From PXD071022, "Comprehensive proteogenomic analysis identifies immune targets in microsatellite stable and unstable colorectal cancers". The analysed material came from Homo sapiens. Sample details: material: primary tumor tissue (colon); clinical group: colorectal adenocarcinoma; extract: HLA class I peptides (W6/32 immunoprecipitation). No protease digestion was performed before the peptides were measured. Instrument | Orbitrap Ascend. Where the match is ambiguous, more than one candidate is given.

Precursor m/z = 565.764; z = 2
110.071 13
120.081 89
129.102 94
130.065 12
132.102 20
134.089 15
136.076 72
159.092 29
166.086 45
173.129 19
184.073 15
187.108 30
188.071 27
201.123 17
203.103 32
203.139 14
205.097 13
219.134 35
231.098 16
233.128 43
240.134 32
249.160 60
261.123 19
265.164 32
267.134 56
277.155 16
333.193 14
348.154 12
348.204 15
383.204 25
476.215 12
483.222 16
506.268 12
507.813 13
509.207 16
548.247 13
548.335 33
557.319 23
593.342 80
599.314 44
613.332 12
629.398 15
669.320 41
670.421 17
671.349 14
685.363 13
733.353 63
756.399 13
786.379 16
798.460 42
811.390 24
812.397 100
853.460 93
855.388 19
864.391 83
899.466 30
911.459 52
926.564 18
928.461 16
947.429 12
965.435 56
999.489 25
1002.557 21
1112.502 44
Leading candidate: KEFAQEMTF
How sure: good, 90%
Other contenders: none in contention
Modified residues: none
Theoretical neutral mass: 1129.5114 Da
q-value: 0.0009
Taxon: Homo sapiens
Neutral mass: 1129.513 Da
Ions assigned: [(120.081, "immonium F"), (864.391, "b7"), (733.353, "b6"), (267.134, "y2"), (965.435, "b8"), (166.086, "y1"), (240.134, "b2-18"), (483.222, "b8(2+)"), (509.207, "y4-18"), (476.215, "internal-EFAQ"), (947.429, "b8-18"), (348.154, "internal-EFA")]